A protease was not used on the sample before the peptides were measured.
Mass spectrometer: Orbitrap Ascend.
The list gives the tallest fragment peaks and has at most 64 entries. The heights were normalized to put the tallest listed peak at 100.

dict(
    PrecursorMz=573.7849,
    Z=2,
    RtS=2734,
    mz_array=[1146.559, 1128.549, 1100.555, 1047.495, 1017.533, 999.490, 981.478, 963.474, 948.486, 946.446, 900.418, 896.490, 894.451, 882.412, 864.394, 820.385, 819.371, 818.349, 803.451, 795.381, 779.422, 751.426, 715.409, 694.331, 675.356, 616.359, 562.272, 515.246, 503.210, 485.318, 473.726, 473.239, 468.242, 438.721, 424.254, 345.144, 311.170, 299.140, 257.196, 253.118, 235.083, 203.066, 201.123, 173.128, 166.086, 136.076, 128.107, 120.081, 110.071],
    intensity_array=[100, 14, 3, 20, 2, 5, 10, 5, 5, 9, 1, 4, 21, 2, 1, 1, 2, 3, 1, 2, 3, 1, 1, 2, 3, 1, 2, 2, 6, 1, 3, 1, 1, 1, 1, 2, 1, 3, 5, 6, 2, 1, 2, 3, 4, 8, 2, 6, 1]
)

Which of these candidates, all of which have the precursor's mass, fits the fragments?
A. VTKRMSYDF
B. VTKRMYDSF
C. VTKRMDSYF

Best fit: B
A count of matched b and y ions gives 9 for A, 12 for B and 9 for C.

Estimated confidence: 99%
Peak annotations: 1146.559 = p; 894.451 = b7; 1047.495 = y8; 981.478 = b8; 946.446 = y7; 136.076 = immonium Y; 120.081 = immonium F; 253.118 = y2; 963.474 = b8-H2O; 166.086 = y1; 173.128 = a2; 779.422 = b6; 473.726 = y7^2+; 818.349 = y6; 201.123 = b2; 515.246 = y8-H2O^2+; 438.721 = b7-H2O^2+; 616.359 = b5; 751.426 = a6; 485.318 = b4